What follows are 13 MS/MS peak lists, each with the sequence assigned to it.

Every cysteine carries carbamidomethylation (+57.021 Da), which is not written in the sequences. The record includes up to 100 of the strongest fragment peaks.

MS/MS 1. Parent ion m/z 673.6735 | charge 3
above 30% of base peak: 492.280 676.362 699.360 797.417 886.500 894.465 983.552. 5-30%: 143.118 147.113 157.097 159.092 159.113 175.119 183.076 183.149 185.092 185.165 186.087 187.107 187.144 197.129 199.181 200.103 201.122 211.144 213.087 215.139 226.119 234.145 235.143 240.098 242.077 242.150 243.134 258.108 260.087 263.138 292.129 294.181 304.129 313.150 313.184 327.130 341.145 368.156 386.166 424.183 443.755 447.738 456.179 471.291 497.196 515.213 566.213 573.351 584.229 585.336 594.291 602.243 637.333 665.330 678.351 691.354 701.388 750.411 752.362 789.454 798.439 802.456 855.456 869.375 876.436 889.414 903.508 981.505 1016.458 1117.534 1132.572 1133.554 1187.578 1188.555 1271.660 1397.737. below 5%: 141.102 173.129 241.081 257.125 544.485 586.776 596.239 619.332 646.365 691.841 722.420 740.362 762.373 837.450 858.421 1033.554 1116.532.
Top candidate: EQQESFSSLPPLGSQGLSK
Match confidence: very strong, 99%
Precursor error: +1.5 ppm
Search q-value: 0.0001
Residues whose order the peaks leave open: E1-Q2, F6-L9, G13-L17
Fragment assignments: 147.113: y1 | 234.145: y2 | 240.098: b2-H2O | 241.081: b2-NH3 | 258.108: b2 | 368.156: b3-H2O | 386.166: b3 | 443.755: y9++ | 492.280: y10++ | 497.196: b4-H2O | 515.213: b4 | 584.229: b5-H2O | 602.243: b5 | 676.362: y7 | 789.454: y8 | 886.500: y9 | 983.552: y10

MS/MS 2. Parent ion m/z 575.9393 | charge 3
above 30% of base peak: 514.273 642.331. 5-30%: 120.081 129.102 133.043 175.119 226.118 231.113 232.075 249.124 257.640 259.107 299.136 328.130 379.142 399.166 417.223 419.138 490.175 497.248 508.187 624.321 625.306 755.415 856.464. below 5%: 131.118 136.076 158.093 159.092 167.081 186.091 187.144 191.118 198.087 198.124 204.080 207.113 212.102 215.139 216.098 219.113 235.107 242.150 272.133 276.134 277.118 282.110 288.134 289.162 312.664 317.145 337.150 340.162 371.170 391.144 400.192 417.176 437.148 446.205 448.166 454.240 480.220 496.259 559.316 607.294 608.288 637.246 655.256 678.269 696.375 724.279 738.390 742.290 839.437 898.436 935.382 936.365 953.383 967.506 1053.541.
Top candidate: EFCAFSQTLQPQNR
Match confidence: very strong, 99%
Precursor error: +1.2 ppm
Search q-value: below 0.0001
Residues whose order the peaks leave open: E1-F2
Fragment assignments: 120.081: imm(F) | 133.043: imm(C(cam)) | 158.093: y1-NH3 | 175.119: y1 | 187.144: int TL-CO | 191.118: int AF-CO | 198.087: int SQ-H2O | 198.124: int QP-CO | 204.080: int CA-CO | 207.113: int FS-CO | 215.139: int TL | 216.098: int SQ | 219.113: int AF | 226.118: int QP | 232.075: int CA | 235.107: int FS | 242.150: int LQ | 249.124: a2 | 257.640: y4++ | 259.107: b2-H2O | 272.133: y2-NH3 | 277.118: b2 | 289.162: y2 | 299.136: int SQT-H2O | 317.145: int SQT | 340.162: int PQN | 379.142: int FCA | 400.192: y3-NH3 | 417.223: y3 | 419.138: b3-H2O | 437.148: b3 | 490.175: b4-H2O | 497.248: y4-NH3 | 508.187: b4 | 514.273: y4 | 625.306: y5-NH3 | 637.246: b5-H2O | 642.331: y5 | 655.256: b5 | 724.279: b6-H2O | 738.390: y6-NH3 | 742.290: b6 | 755.415: y6 | 839.437: y7-NH3 | 856.464: y7 | 953.383: b8-H2O | 1053.541: y9-H2O

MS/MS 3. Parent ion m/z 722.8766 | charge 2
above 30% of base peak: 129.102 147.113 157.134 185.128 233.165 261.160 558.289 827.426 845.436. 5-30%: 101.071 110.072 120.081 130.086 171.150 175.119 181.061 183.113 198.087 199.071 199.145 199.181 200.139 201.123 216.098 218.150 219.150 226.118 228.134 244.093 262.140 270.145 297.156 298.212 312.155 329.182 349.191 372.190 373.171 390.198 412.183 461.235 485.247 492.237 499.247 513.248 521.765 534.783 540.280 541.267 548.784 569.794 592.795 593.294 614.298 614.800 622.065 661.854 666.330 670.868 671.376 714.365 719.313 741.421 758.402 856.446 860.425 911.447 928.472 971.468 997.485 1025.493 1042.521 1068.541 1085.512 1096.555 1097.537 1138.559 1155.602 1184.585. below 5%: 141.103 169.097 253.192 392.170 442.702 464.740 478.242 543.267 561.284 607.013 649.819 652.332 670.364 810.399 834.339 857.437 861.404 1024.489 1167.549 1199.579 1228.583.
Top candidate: IFVNDDRHVMAK
Match confidence: very strong, 99%
Precursor error: +6.5 ppm
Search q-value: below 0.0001
Residues whose order the peaks leave open: none
Fragment assignments: 110.072: imm(H) | 120.081: imm(F) | 129.102: y1-H2O | 130.086: y1-NH3 | 147.113: y1 | 200.139: y2-H2O | 201.123: y2-NH3 | 218.150: y2 | 233.165: a2 | 261.160: b2 | 349.191: y3 | 499.247: b8++ | 543.267: y9++ | 548.784: b9++ | 592.795: y10++ | 593.294: y10++ isotope | 614.298: b10++ | 614.800: b10++ isotope | 649.819: b11++ | 666.330: y11++ | 714.365: precursor-NH3++ | 741.421: y6 | 856.446: y7 | 860.425: b7 | 971.468: y8 | 997.485: b8 | 1085.512: y9 | 1096.555: b9 | 1167.549: y10-NH3 | 1184.585: y10

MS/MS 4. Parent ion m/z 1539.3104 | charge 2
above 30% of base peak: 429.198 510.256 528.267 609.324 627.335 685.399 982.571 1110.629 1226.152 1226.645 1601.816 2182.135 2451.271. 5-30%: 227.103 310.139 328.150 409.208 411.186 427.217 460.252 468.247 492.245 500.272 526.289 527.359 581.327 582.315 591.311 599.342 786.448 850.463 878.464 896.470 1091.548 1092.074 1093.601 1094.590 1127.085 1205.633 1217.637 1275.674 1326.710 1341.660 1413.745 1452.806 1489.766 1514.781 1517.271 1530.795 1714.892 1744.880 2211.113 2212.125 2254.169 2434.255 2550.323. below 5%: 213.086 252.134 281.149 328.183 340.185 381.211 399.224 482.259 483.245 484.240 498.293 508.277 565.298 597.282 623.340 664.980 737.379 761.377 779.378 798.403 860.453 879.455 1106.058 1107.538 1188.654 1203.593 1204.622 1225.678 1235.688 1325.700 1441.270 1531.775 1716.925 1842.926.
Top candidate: TPETVVPTAPELQISTSTDQPVTPKPTSR
Match confidence: very strong, 99%
Precursor error: +4.4 ppm
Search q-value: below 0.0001
Residues whose order the peaks leave open: T1-E3, P7-T8, P10-Q13, T18-D19, P21-V22, P24-K25, P26-R29
Fragment assignments: 227.103: int PE | 310.139: b3-H2O | 328.150: b3 | 340.185: int PEL | 411.186: b4-H2O | 427.217: int PETV | 429.198: b4 | 460.252: y4 | 468.247: int PELQ | 500.272: a5 | 510.256: b5-H2O | 526.289: int PETVV | 528.267: b5 | 581.327: int PELQI | 599.342: a6 | 609.324: b6-H2O | 623.340: int PETVVP | 627.335: b6 | 685.399: y6 | 786.448: y7 | 878.464: b9-H2O | 896.470: b9 | 982.571: y9 | 1093.601: y10-NH3 | 1110.629: y10 | 1127.085: y21++ | 1217.637: b12-H2O | 1226.152: y23++ | 1226.645: y23++ isotope | 1275.674: y24++ | 1326.710: y12 | 1413.745: y13 | 1514.781: y14 | 1530.795: precursor-NH3++ | 1601.816: y15 | 1714.892: y16 | 2182.135: y20 | 2434.255: y23-NH3 | 2451.271: y23 | 2550.323: y24

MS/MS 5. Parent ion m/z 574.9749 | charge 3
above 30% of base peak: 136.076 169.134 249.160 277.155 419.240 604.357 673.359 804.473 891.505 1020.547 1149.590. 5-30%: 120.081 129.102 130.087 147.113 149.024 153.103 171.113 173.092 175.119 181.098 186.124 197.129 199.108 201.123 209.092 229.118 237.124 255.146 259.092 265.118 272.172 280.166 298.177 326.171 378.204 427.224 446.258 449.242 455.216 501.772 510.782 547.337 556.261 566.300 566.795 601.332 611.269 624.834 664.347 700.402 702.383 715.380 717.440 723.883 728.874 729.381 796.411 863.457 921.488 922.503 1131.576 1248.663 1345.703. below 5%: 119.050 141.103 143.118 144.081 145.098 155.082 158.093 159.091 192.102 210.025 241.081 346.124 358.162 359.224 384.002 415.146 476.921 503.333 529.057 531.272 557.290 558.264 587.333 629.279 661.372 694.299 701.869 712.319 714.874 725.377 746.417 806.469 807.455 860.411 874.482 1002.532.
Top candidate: IYTPVEESSIGKFPR
Match confidence: very strong, 99%
Precursor error: +2.3 ppm
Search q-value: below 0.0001
Residues whose order the peaks leave open: I1-Y2
Fragment assignments: 120.081: imm(F) | 136.076: imm(Y) | 143.118: int IG-CO | 158.093: y1-NH3 | 169.134: int PV-CO | 171.113: int IG | 175.119: y1 | 181.098: int TP-H2O | 186.124: int GK | 197.129: int PV | 199.108: int TP | 201.123: int SI | 229.118: int VE | 237.124: int YT-CO | 241.081: int EE-H2O | 249.160: a2 | 255.146: y2-NH3 | 259.092: int EE | 265.118: int YT | 272.172: y2 | 277.155: b2 | 280.166: int TPV-H2O | 298.177: int TPV | 326.171: int PVE | 346.124: int EES | 358.162: int VEE | 359.224: y6++ | 378.204: b3 | 419.240: y3 | 446.258: y8++ | 449.242: y12+++ | 455.216: int PVEE | 501.772: y9-H2O++ | 510.782: y9++ | 547.337: y4 | 587.333: y5-NH3 | 604.357: y5 | 624.834: y11++ | 629.279: int PVEESS | 673.359: y12++ | 714.874: y13-H2O++ | 715.380: y13-H2O++ isotope | 717.440: y6 | 723.883: y13++ | 796.411: y14-H2O++ | 804.473: y7 | 874.482: y8-NH3 | 891.505: y8 | 1002.532: y9-H2O | 1020.547: y9 | 1131.576: y10-H2O | 1149.590: y10 | 1248.663: y11 | 1345.703: y12

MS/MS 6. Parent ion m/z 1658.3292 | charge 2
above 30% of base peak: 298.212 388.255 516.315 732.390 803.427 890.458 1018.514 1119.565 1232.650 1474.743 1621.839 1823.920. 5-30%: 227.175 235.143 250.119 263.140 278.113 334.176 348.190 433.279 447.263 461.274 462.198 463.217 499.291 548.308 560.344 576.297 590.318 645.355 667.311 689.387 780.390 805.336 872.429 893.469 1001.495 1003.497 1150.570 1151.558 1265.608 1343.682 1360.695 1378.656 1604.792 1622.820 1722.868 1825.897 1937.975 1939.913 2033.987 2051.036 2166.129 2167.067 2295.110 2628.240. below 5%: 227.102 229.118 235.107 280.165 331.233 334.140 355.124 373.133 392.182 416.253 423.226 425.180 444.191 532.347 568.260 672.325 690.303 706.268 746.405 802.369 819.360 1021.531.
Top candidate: LLAYVEGFQEDLNTTFNQLTQSASEQGLAK
Match confidence: very strong, 99%
Precursor error: +4.0 ppm
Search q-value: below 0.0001
Residues whose order the peaks leave open: L28-K30
Fragment assignments: 227.175: b2 | 229.118: int VE | 235.107: int AY | 235.143: int YV-CO | 263.140: int YV | 298.212: b3 | 331.233: y3 | 334.140: int EGF | 334.176: int AYV | 348.190: int LAY | 355.124: int QED-H2O | 373.133: int QED | 388.255: y4 | 392.182: int YVE | 433.279: a4 | 447.263: int LAYV | 461.274: b4 | 462.198: int EGFQ | 463.217: int AYVE | 499.291: y5-NH3 | 516.315: y5 | 532.347: a5 | 560.344: b5 | 645.355: y6 | 689.387: b6 | 732.390: y7 | 746.405: b7 | 803.427: y8 | 890.458: y9 | 893.469: b8 | 1001.495: y10-NH3 | 1018.514: y10 | 1021.531: b9 | 1119.565: y11 | 1150.570: b10 | 1232.650: y12 | 1265.608: b11 | 1343.682: y13-NH3 | 1360.695: y13 | 1378.656: y25++ | 1474.743: y14 | 1604.792: y15-NH3 | 1621.839: y15 | 1722.868: y16 | 1823.920: y17 | 1937.975: y18 | 2033.987: y19-NH3 | 2051.036: y19 | 2295.110: y21

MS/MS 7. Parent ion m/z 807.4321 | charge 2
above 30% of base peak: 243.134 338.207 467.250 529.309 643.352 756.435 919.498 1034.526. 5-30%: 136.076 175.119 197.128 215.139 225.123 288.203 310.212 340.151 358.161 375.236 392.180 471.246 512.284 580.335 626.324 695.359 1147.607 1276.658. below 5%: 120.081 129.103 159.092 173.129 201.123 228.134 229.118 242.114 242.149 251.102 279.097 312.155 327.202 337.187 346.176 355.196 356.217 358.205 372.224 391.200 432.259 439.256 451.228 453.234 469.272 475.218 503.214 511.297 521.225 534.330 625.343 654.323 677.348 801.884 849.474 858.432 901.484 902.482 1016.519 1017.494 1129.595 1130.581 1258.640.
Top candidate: [Gln->pyro-Glu]-QLIELDYLNPGSIR
Match confidence: very strong, 99%
Precursor error: +2.2 ppm
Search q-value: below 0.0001
Residues whose order the peaks leave open: Q1-L2
Fragment assignments: 136.076: imm(Y) | 173.129: int SI-CO | 175.119: y1 | 197.128: a2 | 201.123: int SI | 215.139: int IE-CO | 225.123: b2 | 228.134: int LN | 229.118: int LD | 242.114: int PGS | 243.134: int IE | 251.102: int DY-CO | 279.097: int DY | 288.203: y2 | 310.212: a3 | 338.207: b3 | 340.151: int ELD-H2O | 355.196: int PGSI | 356.217: int LIE | 358.161: int ELD | 358.205: y3-NH3 | 375.236: y3 | 391.200: int YLN | 392.180: int LDY | 432.259: y4 | 439.256: a4 | 467.250: b4 | 471.246: int IELD | 511.297: y5-H2O | 512.284: y5-NH3 | 521.225: int ELDY | 529.309: y5 | 580.335: b5 | 625.343: y6-H2O | 626.324: y6-NH3 | 643.352: y6 | 677.348: b6-H2O | 695.359: b6 | 756.435: y7 | 858.432: b7 | 901.484: y8-H2O | 919.498: y8 | 1016.519: y9-H2O | 1017.494: y9-NH3 | 1034.526: y9 | 1129.595: y10-H2O | 1130.581: y10-NH3 | 1147.607: y10 | 1258.640: y11-H2O | 1276.658: y11

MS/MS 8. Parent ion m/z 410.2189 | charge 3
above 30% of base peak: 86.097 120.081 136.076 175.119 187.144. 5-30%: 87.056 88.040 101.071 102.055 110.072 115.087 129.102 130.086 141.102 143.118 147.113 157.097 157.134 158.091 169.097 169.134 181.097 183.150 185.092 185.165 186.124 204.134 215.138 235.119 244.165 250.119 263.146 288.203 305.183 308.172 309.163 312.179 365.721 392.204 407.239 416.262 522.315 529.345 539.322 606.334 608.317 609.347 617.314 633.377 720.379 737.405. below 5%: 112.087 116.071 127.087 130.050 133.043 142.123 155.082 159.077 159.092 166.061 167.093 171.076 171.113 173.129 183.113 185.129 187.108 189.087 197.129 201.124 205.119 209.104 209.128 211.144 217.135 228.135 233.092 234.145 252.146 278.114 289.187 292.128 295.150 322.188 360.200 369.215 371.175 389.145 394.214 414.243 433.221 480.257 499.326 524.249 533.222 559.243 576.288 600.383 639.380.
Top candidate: TLNYQSLPHR
Match confidence: very strong, 99%
Precursor error: -0.9 ppm
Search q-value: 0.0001
Residues whose order the peaks leave open: T1-L2, N3-Y4
Fragment assignments: 86.097: imm(L/I) | 87.056: imm(N) | 101.071: imm(Q) | 110.072: imm(H) | 112.087: imm(R-NH3) | 136.076: imm(Y) | 158.091: y1-NH3 | 175.119: y1 | 187.144: a2 | 197.129: b2-H2O | 205.119: y3++ | 215.138: b2 | 295.150: y2-NH3 | 312.179: y2 | 360.200: y6-H2O++ | 392.204: y3-NH3 | 522.315: y4 | 609.347: y5 | 720.379: y6-NH3 | 737.405: y6

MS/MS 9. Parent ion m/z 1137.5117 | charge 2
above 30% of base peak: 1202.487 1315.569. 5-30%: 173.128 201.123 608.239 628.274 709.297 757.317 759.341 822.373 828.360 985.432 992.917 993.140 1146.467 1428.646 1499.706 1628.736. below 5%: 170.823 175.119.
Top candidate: SIADCVEALLGCYLTSCGER
Match confidence: very strong, 99%
Precursor error: -1.7 ppm
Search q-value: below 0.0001
Residues whose order the peaks leave open: S1-I2, A3-V6, G11-C12, S16-E19
Fragment assignments: 173.128: a2 | 175.119: y1 | 201.123: b2 | 608.239: y5 | 628.274: b6-H2O | 709.297: y6 | 757.317: b7-H2O | 822.373: y7 | 828.360: b8-H2O | 985.432: y8 | 992.917: y17-H2O++ | 1202.487: y10 | 1315.569: y11 | 1428.646: y12 | 1499.706: y13 | 1628.736: y14

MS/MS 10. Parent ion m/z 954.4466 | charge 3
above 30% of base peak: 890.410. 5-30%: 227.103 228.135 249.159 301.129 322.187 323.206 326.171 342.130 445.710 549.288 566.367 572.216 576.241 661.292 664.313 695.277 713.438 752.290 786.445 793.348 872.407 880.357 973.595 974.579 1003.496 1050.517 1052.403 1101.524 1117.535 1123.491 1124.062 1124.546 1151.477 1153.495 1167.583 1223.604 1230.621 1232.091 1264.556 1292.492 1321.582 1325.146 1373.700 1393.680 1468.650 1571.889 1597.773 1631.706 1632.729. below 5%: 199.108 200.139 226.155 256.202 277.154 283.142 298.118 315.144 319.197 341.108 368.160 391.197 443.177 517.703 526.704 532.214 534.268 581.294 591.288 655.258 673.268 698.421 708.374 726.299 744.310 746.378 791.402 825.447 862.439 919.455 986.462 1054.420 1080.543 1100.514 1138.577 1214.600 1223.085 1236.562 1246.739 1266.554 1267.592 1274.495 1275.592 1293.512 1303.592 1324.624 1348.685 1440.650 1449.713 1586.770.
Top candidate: HYSSGYGQGDVLGFYINLPEDTETAK
Match confidence: very strong, 99%
Precursor error: -0.4 ppm
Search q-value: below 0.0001
Residues whose order the peaks leave open: H1-Y2, S3-G5, G9-D10, T22-E23, T24-K26
Fragment assignments: 199.108: int PE-CO | 200.139: y2-H2O | 227.103: int PE | 228.135: int IN | 249.159: int YI-CO | 277.154: int YI | 301.129: b2 | 319.197: y3 | 342.130: int PED | 368.160: int GFY | 391.197: int YIN | 443.177: int PEDT | 445.710: y8++ | 517.703: b10-H2O++ | 526.704: b10++ | 532.214: b5 | 549.288: y5 | 572.216: int PEDTE | 576.241: b11++ | 661.292: b13++ | 664.313: y6 | 673.268: int PEDTET | 695.277: b6 | 752.290: b7 | 793.348: y7 | 872.407: y8-H2O | 880.357: b8 | 890.410: y8 | 986.462: b18++ | 1003.496: y9 | 1052.403: b10 | 1100.514: y10-NH3 | 1101.524: y10-NH3 isotope | 1117.535: y10 | 1151.477: b11 | 1230.621: y11 | 1236.562: a12 | 1264.556: b12 | 1321.582: b13 | 1393.680: y12 | 1440.650: a14 | 1468.650: b14 | 1597.773: y14 | 1631.706: b15

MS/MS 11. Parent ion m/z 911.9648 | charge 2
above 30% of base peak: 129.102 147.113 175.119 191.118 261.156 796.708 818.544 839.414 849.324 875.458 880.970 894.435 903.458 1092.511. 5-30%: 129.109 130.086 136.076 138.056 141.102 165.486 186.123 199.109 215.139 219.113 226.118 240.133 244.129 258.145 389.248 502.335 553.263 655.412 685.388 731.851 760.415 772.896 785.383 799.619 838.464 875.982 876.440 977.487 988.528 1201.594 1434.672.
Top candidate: AFGNSTEKLDEELKNK
Match confidence: very strong, 99%
Precursor error: +2.3 ppm
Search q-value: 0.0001
Residues whose order the peaks leave open: G3-K8
Fragment assignments: 129.102: y1-H2O | 130.086: y1-NH3 | 147.113: y1 | 191.118: a2 | 219.113: b2 | 244.129: y2-NH3 | 261.156: y2 | 389.248: y3 | 502.335: y4 | 760.415: y6 | 875.458: y7 | 876.440: y15++ | 903.458: precursor-NH3++ | 988.528: y8 | 1434.672: b13

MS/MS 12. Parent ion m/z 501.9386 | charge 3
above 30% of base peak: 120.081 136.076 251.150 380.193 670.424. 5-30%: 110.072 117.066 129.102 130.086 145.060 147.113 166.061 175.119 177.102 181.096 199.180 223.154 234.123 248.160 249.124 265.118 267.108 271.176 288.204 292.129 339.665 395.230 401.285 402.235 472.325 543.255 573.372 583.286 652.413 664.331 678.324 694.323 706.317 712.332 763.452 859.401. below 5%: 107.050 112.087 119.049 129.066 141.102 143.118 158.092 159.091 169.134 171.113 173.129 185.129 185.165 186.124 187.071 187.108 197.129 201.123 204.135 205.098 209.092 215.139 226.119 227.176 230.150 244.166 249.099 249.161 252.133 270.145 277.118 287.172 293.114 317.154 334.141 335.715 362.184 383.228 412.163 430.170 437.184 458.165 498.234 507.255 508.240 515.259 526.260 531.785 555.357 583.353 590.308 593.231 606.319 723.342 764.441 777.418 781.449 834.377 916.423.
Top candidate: LHEYYQPTALLR
Match confidence: very strong, 99%
Precursor error: +3.9 ppm
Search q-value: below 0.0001
Residues whose order the peaks leave open: L1-H2
Fragment assignments: 110.072: imm(H) | 112.087: imm(R-NH3) | 136.076: imm(Y) | 158.092: y1-NH3 | 175.119: y1 | 185.129: int AL | 199.180: int LL-CO | 223.154: a2 | 226.119: int QP | 227.176: int LL | 249.099: int HE-H2O | 251.150: b2 | 252.133: int PTA-H2O | 265.118: int EY-CO | 267.108: int HE | 270.145: int PTA | 271.176: y2-NH3 | 288.204: y2 | 292.129: int YQ | 293.114: int EY | 335.715: y6++ | 362.184: b3-H2O | 380.193: b3 | 383.228: int PTAL | 401.285: y3 | 412.163: int HEY-H2O | 430.170: int HEY | 472.325: y4 | 515.259: a4 | 543.255: b4 | 555.357: y5-H2O | 573.372: y5 | 593.231: int HEYY | 652.413: y6-H2O | 670.424: y6 | 678.324: a5 | 706.317: b5 | 781.449: y7-NH3 | 834.377: b6

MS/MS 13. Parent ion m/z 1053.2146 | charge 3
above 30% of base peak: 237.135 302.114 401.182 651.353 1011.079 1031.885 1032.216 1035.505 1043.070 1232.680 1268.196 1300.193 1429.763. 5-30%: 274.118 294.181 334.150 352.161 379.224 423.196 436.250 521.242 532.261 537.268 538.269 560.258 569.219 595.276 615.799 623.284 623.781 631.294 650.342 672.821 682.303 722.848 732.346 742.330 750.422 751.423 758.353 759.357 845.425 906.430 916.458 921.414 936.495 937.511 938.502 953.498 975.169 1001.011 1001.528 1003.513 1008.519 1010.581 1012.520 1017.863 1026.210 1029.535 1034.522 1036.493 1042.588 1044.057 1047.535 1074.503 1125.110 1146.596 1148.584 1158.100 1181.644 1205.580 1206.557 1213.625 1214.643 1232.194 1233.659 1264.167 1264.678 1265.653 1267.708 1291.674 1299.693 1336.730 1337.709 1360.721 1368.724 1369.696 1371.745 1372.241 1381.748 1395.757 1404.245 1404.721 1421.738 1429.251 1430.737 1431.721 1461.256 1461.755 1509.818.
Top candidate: HVDAHATLNDGVVVQVM[Oxidation]GLLSNNNQALRR
Match confidence: strong, 90%
Precursor error: +0.3 ppm
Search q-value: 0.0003
Residues whose order the peaks leave open: H1-V2, N9-D10, G11-V12, V13-N22, N24-R29
Fragment assignments: 237.135: b2 | 334.150: b3-H2O | 352.161: b3 | 379.224: y6++ | 423.196: b4 | 436.250: y7++ | 532.261: a5 | 560.258: b5 | 615.799: b12++ | 631.294: b6 | 732.346: b7 | 845.425: b8 | 1031.885: precursor-CH4SO+++ | 1032.216: precursor-CH4SO+++ isotope | 1034.522: b20-H2O++ | 1042.588: y19++ | 1047.535: precursor-NH3+++ | 1074.503: b10 | 1148.584: y21-NH3++ | 1264.167: y23++ | 1264.678: y23++ isotope | 1299.693: y24++ | 1300.193: y24++ isotope | 1429.251: y27-CH4SO++ | 1429.763: y27-CH4SO++ isotope | 1461.256: y27++ | 1461.755: y27++ isotope

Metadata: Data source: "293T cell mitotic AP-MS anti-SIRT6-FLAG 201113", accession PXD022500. Taxonomy: Homo sapiens. Conditions of this sample: strain: HEK293T; material: cells; treatment: paclitaxel (mitotic arrest); time: mitosis; medium: DMEM with 10% fetal bovine serum; extract: anti-FLAG immunoprecipitation, in-gel digest. Peptides were generated by digestion with trypsin. Acquisition: HCD on Q Exactive HF.